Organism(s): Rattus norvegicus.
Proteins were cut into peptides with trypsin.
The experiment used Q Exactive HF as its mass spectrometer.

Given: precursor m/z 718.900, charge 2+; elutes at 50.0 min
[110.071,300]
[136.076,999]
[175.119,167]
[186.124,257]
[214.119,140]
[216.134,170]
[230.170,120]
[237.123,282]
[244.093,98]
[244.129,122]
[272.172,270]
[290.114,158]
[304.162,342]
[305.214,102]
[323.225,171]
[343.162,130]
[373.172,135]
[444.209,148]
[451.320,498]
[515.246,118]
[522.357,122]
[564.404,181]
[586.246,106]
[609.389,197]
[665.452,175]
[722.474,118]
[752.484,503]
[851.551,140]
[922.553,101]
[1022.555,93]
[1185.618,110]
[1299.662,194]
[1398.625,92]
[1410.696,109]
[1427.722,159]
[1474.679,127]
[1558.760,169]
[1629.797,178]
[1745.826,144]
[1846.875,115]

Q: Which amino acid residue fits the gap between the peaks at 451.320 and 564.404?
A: It works out to 113.084, which fits leucine or isoleucine (L/I) (residue mass 113.084).

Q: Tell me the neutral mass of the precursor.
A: 1435.785 Da [(m/z − 1.00728) × 2].

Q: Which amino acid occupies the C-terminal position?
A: Lysine, i.e. K.

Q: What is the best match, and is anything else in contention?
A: NVENEVSTLK(tmtpro), probability 0.99

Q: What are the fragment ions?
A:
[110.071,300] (?)
[136.076,999] (?)
[175.119,167] (?)
[186.124,257] (a2)
[214.119,140] (b2)
[216.134,170] (?)
[230.170,120] (?)
[237.123,282] (?)
[244.093,98] (?)
[244.129,122] (?)
[272.172,270] (?)
[290.114,158] (?)
[304.162,342] (?)
[305.214,102] (intact tag)
[323.225,171] (?)
[343.162,130] (b3)
[373.172,135] (?)
[444.209,148] (?)
[451.320,498] (y1)
[515.246,118] (?)
[522.357,122] (?)
[564.404,181] (y2)
[586.246,106] (b5)
[609.389,197] (?)
[665.452,175] (y3)
[722.474,118] (?)
[752.484,503] (y4)
[851.551,140] (y5)
[922.553,101] (?)
[1022.555,93] (?)
[1185.618,110] (?)
[1299.662,194] (?)
[1398.625,92] (?)
[1410.696,109] (?)
[1427.722,159] (?)
[1474.679,127] (?)
[1558.760,169] (?)
[1629.797,178] (?)
[1745.826,144] (?)
[1846.875,115] (?)